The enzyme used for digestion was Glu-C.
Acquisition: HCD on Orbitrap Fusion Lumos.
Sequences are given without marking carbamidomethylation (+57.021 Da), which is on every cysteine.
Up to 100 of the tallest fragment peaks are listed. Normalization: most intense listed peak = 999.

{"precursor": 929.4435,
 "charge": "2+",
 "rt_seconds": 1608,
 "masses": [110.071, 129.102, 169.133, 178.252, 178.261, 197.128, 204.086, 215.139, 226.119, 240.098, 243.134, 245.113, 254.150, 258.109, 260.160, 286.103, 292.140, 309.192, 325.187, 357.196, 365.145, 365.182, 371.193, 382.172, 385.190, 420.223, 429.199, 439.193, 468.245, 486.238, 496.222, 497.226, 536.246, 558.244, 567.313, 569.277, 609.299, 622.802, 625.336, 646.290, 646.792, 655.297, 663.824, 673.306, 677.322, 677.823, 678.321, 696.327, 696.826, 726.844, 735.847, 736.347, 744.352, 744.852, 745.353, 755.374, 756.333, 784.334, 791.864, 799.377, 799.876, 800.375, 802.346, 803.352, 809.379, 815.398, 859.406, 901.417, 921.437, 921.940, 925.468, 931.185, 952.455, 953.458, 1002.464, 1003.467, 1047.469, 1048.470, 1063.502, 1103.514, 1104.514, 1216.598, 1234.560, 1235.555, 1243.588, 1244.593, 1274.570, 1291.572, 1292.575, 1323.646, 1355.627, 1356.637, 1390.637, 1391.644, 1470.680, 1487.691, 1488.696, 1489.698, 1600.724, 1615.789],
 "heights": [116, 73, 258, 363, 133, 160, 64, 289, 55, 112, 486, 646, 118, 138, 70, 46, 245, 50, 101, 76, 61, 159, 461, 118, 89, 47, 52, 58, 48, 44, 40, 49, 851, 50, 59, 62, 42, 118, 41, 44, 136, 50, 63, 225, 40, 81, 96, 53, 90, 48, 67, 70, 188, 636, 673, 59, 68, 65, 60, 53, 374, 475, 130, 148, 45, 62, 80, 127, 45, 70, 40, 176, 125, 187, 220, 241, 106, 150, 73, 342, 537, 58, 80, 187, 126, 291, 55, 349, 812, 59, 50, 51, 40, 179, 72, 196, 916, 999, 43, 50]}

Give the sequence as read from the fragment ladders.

The neutral mass of the precursor (m/z 929.4435, 2+) is 1856.872 Da.

y series, C-terminal end first, starting from the mass of water plus a proton (19.018):
y2 245.113: +226.095 = a gap, perhaps E + P
y3 382.172: +137.059 = H
y4 439.193: +57.021 = G
y5 536.246: +97.053 = P
y6 673.306: +137.060 = H
y7 802.346: +129.040 = E
y8 901.417: +99.071 = V
y9 1002.464: +101.047 = T
y10 1103.514: +101.050 = T
y11 1234.560: +131.046 = M
y12 1291.572: +57.012 = G
y13 1390.637: +99.065 = V
y14 1487.691: +97.054 = P
Gap from the last y ion to MH+: 370.19 = residues not identified by this step

Reading from the N-terminal end, the b series starts at a proton (1.007):
b2 243.134: +242.127 = a gap, perhaps E + L/I, or K + N
b3 371.193: +128.059 = Q
b4 468.245: +97.052 = P
b5 567.313: +99.068 = V
b7 755.374: +188.061 = a gap, perhaps G + M, or S + T

Result: <242.127>QPVGMTTVEHPGH<226.095>, incomplete where a mass is shown.

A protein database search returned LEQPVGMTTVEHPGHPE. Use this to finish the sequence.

- LE: calculated 242.127, observed 242.127
- PE: calculated 226.095, observed 226.095
The peptide's calculated mass is 1856.873 Da.

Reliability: high
Peak assignments:
110.071 → imm H
215.139 → a2
243.134 → b2
245.113 → y2
254.150 → internal-PVG
292.140 → internal-HPG
325.187 → internal-QPV
371.193 → b3
382.172 → y3
385.190 → internal-PVGM
429.199 → internal-HPGH
439.193 → y4
468.245 → b4
486.238 → internal-PVGMT
536.246 → y5
567.313 → b5
646.290 → y12²⁺
655.297 → y6-H2O
673.306 → y6
744.352 → y14²⁺
755.374 → b7
784.334 → y7-H2O
799.377 → y15-H2O²⁺
802.346 → y7
901.417 → y8
1002.464 → y9
1003.467 → y9+i
1103.514 → y10
1234.560 → y11
1291.572 → y12
1390.637 → y13
1487.691 → y14